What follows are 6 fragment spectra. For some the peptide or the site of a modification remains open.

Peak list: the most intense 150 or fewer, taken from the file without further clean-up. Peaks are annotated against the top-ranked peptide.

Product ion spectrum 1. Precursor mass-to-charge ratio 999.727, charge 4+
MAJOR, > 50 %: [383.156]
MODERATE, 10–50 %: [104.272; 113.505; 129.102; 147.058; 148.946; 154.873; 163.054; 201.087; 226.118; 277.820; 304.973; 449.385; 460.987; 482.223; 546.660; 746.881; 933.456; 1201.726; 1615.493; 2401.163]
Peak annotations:
* 933.46 = y8
* 383.16 = b4
* 482.22 = b5 +V
* 129.10 = y1-H2O
* 226.12 = a3
Peptide call: [-17.0265]-QAAEVC[+71.0371]GGGGGGRPDM[+15.9949]AQAGGKQPEKLEEALASVEDWVK (0.60)

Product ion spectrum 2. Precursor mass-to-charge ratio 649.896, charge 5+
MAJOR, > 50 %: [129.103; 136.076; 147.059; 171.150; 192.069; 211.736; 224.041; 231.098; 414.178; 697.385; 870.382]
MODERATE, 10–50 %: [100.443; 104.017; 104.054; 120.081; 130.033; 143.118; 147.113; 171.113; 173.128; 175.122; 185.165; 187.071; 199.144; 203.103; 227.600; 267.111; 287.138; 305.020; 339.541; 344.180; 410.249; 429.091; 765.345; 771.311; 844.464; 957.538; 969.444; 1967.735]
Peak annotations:
* 147.11 = y1 +K
* 267.11 = b2 +EH
* 414.18 = b3 +F
* 771.31 = b6 +PEM
* 870.38 = b7 +V
* 969.44 = b8 +V
* 765.35 = b13++
* 129.10 = y1-H2O
* 104.05 = imm M
* 120.08 = imm F
* 136.08 = imm Y
Peptide call: EHFPEMVVVADTC[+71.0371]LC[+71.0371]EYTDHGHC[+71.0371]GLVK (0.90)

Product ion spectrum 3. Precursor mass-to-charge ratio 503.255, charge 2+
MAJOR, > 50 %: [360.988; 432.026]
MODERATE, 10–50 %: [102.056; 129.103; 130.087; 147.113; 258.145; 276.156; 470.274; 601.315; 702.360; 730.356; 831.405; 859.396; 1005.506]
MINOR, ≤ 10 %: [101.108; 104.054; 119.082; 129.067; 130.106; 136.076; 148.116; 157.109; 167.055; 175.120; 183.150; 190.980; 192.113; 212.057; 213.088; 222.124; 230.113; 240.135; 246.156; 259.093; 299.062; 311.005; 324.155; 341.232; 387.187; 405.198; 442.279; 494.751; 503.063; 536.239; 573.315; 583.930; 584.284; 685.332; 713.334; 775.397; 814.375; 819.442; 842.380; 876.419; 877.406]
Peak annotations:
* 147.11 = y1 +K
* 276.16 = y2 +E
* 405.20 = y3 +E
* 536.24 = y4 +M
* 341.23 = b3 +RLA
* 470.27 = b4 +E
* 601.32 = b5 +M
* 730.36 = b6 +E
* 859.40 = b7 +E
* 129.10 = y1-H2O
* 130.09 = y1-NH3
* 258.15 = y2-H2O
* 387.19 = y3-H2O
* 584.28 = b5-NH3
* 713.33 = b6-NH3
* 842.38 = b7-NH3
* 442.28 = a4
* 573.32 = a5
* 702.36 = a6
* 831.41 = a7
* 1005.51 = parent
* 259.09 = EE internal
* 101.11 = imm K
* 102.06 = imm E
* 104.05 = imm M
* 130.11 = y1-H2O isotope
* 148.12 = y1 isotope
Peptide call: RLAEMEEK (0.99)

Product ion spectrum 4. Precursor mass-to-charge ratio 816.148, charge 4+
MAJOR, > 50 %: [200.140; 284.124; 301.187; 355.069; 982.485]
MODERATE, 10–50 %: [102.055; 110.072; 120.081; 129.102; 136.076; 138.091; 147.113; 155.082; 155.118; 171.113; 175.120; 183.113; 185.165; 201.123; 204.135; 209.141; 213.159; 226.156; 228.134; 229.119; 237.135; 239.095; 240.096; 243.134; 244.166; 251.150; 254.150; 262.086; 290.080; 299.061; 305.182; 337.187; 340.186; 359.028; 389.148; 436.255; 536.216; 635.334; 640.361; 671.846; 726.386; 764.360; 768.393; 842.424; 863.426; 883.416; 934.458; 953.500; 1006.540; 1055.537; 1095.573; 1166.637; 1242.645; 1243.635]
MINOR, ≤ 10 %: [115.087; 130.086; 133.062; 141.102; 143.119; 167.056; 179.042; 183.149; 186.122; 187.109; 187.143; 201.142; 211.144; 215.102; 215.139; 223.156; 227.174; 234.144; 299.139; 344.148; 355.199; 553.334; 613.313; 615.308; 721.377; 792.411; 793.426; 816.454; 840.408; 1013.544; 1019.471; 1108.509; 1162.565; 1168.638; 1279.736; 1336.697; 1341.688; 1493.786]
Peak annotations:
* 147.11 = y1 +K
* 234.14 = y2 +S
* 305.18 = y3 +A
* 764.36 = y7
* 863.43 = y8 +V
* 934.46 = y9 +A
* 1162.57 = y11 +DL
* 237.14 = b2 +HV
* 1019.47 = b10
* 615.31 = b12++ +PL
* 671.85 = b13++ +I
* 721.38 = b14++ +V
* 129.10 = y1-H2O
* 130.09 = y1-NH3
* 209.14 = a2
* 102.06 = imm E
* 110.07 = imm H
Peptide call: HVSMELGGHAPLIVDEDADIDLAVEQAMASK (0.90)

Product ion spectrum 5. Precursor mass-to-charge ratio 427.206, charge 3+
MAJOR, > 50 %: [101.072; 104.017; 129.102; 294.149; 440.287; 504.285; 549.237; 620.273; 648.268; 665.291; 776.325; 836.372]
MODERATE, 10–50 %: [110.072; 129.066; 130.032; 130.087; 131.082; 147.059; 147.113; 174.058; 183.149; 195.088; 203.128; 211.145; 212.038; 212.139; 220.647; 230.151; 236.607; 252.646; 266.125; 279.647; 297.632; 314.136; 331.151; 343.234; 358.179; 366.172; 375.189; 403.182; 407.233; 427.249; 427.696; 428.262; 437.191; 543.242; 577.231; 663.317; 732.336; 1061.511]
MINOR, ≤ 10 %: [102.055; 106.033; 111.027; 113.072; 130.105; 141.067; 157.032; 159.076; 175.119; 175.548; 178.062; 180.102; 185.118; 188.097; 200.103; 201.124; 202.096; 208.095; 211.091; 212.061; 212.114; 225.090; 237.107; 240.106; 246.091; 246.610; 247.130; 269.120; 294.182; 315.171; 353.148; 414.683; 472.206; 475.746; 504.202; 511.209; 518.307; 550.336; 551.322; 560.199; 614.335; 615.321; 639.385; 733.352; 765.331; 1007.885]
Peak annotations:
* 147.11 = y1 +K
* 294.15 = y2 +M[+15.9949]
* 407.23 = y3 +L
* 504.29 = y4 +P
* 252.65 = y4++
* 129.07 = b2 +AG
* 266.13 = b3 +H
* 403.18 = b4 +H
* 202.10 = b4++
* 577.23 = b5 +C[+71.0371]
* 648.27 = b6 +A
* 776.33 = b7 +Q
* 437.19 = b8++ +P
* 129.10 = y1-H2O
* 130.09 = y1-NH3
* 230.15 = y2-CH4SO
* 343.23 = y3-CH4SO
* 440.29 = y4-CH4SO
* 220.65 = y4-CH4SO++
* 615.32 = y5-NH3
* 639.39 = y6-CH4SO
* 101.07 = a2
* 375.19 = a4
* 549.24 = a5
* 620.27 = a6
* 358.18 = PLM[+15.9949] internal
* 511.21 = HC[+71.0371]AQ internal
* 110.07 = imm H
* 130.11 = y1-H2O isotope
Peptide call: AGHHC[+71.0371]AQPLM[+15.9949]K (0.90)

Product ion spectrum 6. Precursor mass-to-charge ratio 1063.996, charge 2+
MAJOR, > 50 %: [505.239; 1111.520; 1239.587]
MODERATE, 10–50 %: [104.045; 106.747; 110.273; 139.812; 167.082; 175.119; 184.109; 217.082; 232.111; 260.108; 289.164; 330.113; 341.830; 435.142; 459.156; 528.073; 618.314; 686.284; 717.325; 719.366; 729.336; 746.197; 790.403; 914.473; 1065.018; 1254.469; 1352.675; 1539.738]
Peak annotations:
* 175.12 = y1 +R
* 289.16 = y2 +N
* 505.24 = y4 +SE
* 618.31 = y5 +I
* 719.37 = y6 +T
* 790.40 = y7 +A
* 1111.52 = y9 +C[+71.0371]F
* 1239.59 = y10 +Q
* 1352.68 = y11 +L
* 260.11 = b2 +QM
* 330.11 = b3-NH3
* 459.16 = b4-NH3
* 686.28 = b6-H2O
* 232.11 = a2
* 217.08 = SE internal
Peptide call: QMSELDALQC[+71.0371]FATISENR (0.90)

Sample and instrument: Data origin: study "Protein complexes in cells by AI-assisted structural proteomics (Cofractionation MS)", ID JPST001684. Sample species: Bacillus subtilis subsp. subtilis str. 168. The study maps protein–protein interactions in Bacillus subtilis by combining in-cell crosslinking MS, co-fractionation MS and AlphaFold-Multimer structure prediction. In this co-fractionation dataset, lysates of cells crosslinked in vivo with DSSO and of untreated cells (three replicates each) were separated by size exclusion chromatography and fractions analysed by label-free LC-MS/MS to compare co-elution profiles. B. subtilis 168 cells crosslinked in cell with DSSO or untreated, lysed, native size-exclusion co-fractionation, trypsin digestion, C18 cleanup; label-free LC-MS/MS on Q Exactive HF with Ultimate 3000, 90 min gradient; MaxQuant peak lists. Digested with trypsin.